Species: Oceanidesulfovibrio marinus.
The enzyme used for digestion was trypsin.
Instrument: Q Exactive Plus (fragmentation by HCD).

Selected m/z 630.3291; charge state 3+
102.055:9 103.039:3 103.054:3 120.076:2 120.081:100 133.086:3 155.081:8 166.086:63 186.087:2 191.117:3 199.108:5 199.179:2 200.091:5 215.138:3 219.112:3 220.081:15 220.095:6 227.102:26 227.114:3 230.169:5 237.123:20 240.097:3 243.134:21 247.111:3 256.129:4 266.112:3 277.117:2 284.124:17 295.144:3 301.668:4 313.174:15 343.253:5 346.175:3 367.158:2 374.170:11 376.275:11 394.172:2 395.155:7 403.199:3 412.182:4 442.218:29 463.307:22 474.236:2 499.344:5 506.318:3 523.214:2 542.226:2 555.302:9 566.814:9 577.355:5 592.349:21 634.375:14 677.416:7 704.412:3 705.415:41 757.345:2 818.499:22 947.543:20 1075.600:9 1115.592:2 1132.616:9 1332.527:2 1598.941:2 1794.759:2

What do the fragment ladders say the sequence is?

Neutral precursor mass: 1887.965 Da, from m/z 630.3291 at charge 3+.

y fragments, read from the C-terminus, starting with one water and one proton (19.018):
y1 166.086: +147.068 = F
y2 237.123: +71.037 = A
y 757.345: +520.222 = a gap (residues unknown)
MH+ minus the last y ion: 1131.63 = a gap (residues unknown)

From a start of one proton (1.007), the b ions read from the N-terminal end:
b1 343.253: +342.246 = L/I with the terminal +229.16
b2 506.318: +163.065 = Y
b3 577.355: +71.037 = A
b4 634.375: +57.020 = G
b5 705.415: +71.040 = A
b6 818.499: +113.084 = L/I
b7 947.543: +129.044 = E
b8 1075.600: +128.057 = Q
b9 1132.616: +57.016 = G

Sequence with mass gaps: [TMT6plex]-LYAGALEQG{520.222}AF. Read L as L or I.

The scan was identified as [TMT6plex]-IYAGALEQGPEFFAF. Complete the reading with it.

PEFF accounts for the 520.222 gap (calc. 520.232).
Calculated mass 1887.961 Da; observed 1887.965 Da.

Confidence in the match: very high
What each peak is:
120.08 → imm. F
166.09 → y1
705.42 → b5
227.10 → int. PE
818.50 → b6
243.13 → int. LE
947.54 → b7
237.12 → y2
284.12 → int. GPE
634.38 → b4
374.17 → int. PEF
1132.62 → b9
1075.60 → b8
102.06 → imm. E
155.08 → int. GP
677.42 → a5
199.11 → int. PE-CO
577.36 → b3
343.25 → b1
230.17 → intact tag
412.18 → int. EQGP
215.14 → int. LE-CO
506.32 → b2
219.11 → y2-H2O
295.14 → int. FF
266.11 → int. GPE-H2O
186.09 → int. QG
277.12 → int. EF
1115.59 → b9-NH3
757.35 → y6